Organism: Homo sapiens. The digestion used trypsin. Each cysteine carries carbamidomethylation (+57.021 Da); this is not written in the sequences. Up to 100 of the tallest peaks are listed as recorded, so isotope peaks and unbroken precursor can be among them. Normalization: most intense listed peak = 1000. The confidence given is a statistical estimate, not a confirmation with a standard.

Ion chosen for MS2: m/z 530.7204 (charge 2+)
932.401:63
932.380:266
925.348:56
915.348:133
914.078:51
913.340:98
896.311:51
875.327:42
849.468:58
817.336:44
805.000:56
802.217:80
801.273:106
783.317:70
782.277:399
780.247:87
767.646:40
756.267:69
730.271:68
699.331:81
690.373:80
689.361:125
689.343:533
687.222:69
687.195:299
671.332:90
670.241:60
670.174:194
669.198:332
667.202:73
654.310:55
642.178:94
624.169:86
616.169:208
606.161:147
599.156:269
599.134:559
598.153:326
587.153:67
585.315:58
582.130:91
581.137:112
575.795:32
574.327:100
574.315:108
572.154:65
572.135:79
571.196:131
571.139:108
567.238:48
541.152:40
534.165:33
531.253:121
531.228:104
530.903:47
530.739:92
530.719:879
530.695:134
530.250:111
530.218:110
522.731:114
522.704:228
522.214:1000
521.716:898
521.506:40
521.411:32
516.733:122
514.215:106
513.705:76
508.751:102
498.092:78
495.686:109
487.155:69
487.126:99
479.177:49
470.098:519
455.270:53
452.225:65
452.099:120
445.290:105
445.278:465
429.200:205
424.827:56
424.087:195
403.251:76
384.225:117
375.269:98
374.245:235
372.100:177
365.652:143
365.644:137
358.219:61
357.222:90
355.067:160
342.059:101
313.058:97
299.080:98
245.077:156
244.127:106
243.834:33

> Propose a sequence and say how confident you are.
QY(ph)DEALNK (confident)

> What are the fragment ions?
244.127	y2-NH3
245.077	int. DE
355.067	b2-NH3
372.100	b2
374.245	y3
429.200	int. DEAL
445.278	y4
470.098	b3-NH3
487.126	b3
521.716	prec-H2O 2+
522.214	prec-NH3 2+
574.315	y5
598.153	b4-H2O
599.134	b4-NH3
616.169	b4
669.198	b5-H2O
670.174	b5-NH3
671.332	y6-H2O
687.195	b5
689.343	y6
782.277	b6-H2O
896.311	b7-H2O
915.348	y7-NH3
932.380	y7

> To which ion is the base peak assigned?
The peak at m/z 522.214 is assigned to prec-NH3 2+, which represents the whole peptide after loss of ammonia.

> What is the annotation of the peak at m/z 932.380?
The peak at m/z 932.380 belongs to y7, i.e. the last 7 residues (YDEALNK), charge 1+.